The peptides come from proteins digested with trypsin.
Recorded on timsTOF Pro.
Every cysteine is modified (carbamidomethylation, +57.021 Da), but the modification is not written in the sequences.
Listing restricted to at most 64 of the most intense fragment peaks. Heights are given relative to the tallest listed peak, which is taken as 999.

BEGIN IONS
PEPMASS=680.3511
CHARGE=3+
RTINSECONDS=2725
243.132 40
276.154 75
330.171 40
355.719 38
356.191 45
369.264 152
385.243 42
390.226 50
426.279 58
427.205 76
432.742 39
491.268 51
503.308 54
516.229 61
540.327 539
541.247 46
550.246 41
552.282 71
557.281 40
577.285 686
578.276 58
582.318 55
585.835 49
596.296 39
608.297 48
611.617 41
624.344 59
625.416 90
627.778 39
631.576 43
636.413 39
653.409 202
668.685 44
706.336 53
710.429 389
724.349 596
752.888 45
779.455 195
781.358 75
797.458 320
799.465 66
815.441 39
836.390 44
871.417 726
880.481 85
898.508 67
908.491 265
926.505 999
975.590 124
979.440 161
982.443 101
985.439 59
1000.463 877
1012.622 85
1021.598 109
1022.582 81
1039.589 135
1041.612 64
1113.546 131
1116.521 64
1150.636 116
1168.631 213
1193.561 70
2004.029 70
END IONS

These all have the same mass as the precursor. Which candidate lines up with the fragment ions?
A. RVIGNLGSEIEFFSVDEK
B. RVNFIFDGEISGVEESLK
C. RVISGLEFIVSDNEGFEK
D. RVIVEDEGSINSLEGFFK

It's A: RVIGNLGSEIEFFSVDEK.

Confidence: confident
Annotation:
mz,ion
276.154,y2
577.285,y5
724.349,y6
871.417,y7
1000.463,y8
1113.546,y9
557.281,y9++
369.264,b3
426.279,b4
540.327,b5
653.409,b6
710.429,b7
355.719,b7++
797.458,b8
926.505,b9
1039.589,b10
1168.631,b11
706.336,y6-H2O
427.205,y7-H2O++
982.443,y8-H2O
779.455,b8-H2O
390.226,b8-H2O++
908.491,b9-H2O
1150.636,b11-H2O
625.416,a6
898.508,a9
243.132,internal EI